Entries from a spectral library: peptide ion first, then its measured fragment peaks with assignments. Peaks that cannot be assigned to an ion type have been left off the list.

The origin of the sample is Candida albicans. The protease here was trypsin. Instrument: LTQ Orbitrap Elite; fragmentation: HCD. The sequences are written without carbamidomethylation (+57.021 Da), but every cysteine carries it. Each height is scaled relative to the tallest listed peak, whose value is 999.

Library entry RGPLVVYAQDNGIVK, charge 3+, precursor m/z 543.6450
101.072/62 <immonium Q>
129.103/137 <y1-H2O>
130.087/88 <y1-NH3>
136.076/999 <immonium Y>
143.119/116 <internal-GI-CO>
147.114/198 <y1>
171.114/113 <internal-GI>
185.166/78 <internal-LV-CO>
200.104/45 <internal-AQ>
207.114/102 <internal-YA-CO>
213.160/40 <internal-LV>
235.110/33 <internal-YA>
246.183/107 <y2>
285.158/39 <internal-NGI>
287.100/64 <internal-DNG>
396.274/60 <a4>
400.185/35 <internal-DNGI>
416.290/43 <y4>
424.269/239 <b4>
495.343/228 <a5>
523.338/592 <b5>
530.334/80 <y5>
594.412/265 <a6>
622.407/462 <b6>
645.361/119 <y6>
756.393/104 <y7-NH3>
773.420/117 <y7>
785.472/116 <b7>
844.458/170 <y8>
1007.521/101 <y9>
Confidence: 99%

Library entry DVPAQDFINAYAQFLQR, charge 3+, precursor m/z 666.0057
101.072/151 <immonium Q>
120.082/999 <immonium F>
136.077/970 <immonium Y>
158.094/82 <y1-NH3>
175.120/318 <y1>
187.109/346 <a2>
215.104/67 <b2>
297.157/82 <internal-PAQ>
303.179/57 <y2>
412.185/132 <internal-PAQD>
416.263/64 <y3>
559.255/126 <internal-PAQDF>
563.336/115 <y4>
691.396/169 <y5>
762.431/218 <y6>
925.497/115 <y7>
996.518/57 <y8>
1110.571/63 <y9>
Confidence: 99%

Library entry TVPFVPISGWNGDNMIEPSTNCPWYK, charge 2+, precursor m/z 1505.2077
120.082/42 <immonium F>
147.113/32 <y1>
159.093/46 <immonium W>
173.130/86 <a2>
183.150/92 <internal-PI-CO>
201.125/76 <b2>
211.145/48 <internal-PI>
217.135/455 <internal-PF-CO>
245.130/999 <internal-PF>
256.146/35 <internal-PW-CO>
280.166/32 <b3-H2O>
284.141/88 <internal-PW>
298.178/103 <b3>
310.179/106 <y2>
344.199/520 <internal-VPF>
427.236/176 <b4-H2O>
441.252/40 <internal-PFVP>
445.246/132 <b4>
447.205/33 <internal-PWY>
516.324/53 <a5>
526.301/94 <b5-H2O>
541.280/48 <internal-PISGW>
544.318/85 <b5>
554.337/52 <internal-PFVPI>
560.216/49 <internal-PSTNC>
593.312/286 <y4>
655.321/41 <internal-PISGWN>
753.344/108 <y5>
867.388/63 <y6>
968.431/49 <y7>
1055.449/61 <y8>
1135.489/38 <y9-NH3>
1152.522/664 <y9>
1233.565/70 <y21^2>
1263.558/64 <y10-H2O>
1264.526/44 <y10-NH3>
1281.563/210 <y10>
1394.636/58 <y11>
1395.646/66 <y11 M+1>
1525.661/35 <y12>
1639.744/57 <y13>
1640.746/65 <y13 M+1>
1811.753/48 <y15>
2466.132/98 <y21>
Confidence: 99%

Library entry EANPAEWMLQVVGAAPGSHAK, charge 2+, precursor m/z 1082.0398
110.072/112 <immonium H>
129.103/61 <y1-H2O>
141.103/63 <internal-PA-CO>
147.114/61 <y1>
155.082/52 <internal-PG>
169.099/110 <internal-PA>
183.078/48 <b2-H2O>
201.088/75 <b2>
209.105/50 <internal-HA>
212.104/73 <internal-NP>
228.135/47 <internal-QV>
283.143/45 <internal-ANP>
297.122/124 <b3-H2O>
298.142/334 <internal-PAE>
315.132/134 <b3>
355.212/110 <y3>
394.176/64 <b4-H2O>
395.162/50 <b4-NH3>
412.184/116 <b4>
442.244/54 <y4>
450.212/116 <internal-PGSHA>
465.215/88 <b5-H2O>
466.200/95 <b5-NH3>
483.225/85 <b5>
484.223/152 <internal-PAEW>
578.313/64 <y6-H2O>
594.258/114 <b6-H2O>
595.243/86 <b6-NH3>
596.320/999 <y6>
612.266/130 <b6>
615.264/79 <internal-PAEWM>
667.356/294 <y7>
728.346/59 <internal-PAEWML>
738.400/79 <y8>
780.335/71 <b7-H2O>
781.325/88 <b7-NH3>
795.416/553 <y9>
798.343/126 <b7>
894.485/365 <y10>
912.366/47 <b8-NH3>
924.984/55 <y18^2>
925.480/88 <y18^2 M+1>
929.387/121 <b8>
993.553/250 <y11>
1042.470/64 <b9>
1104.583/141 <y12-NH3>
1121.612/191 <y12>
1234.700/268 <y13>
1251.600/45 <b11-H2O>
1365.735/200 <y14>
1551.814/171 <y15>
1680.855/63 <y16>
Confidence: 99%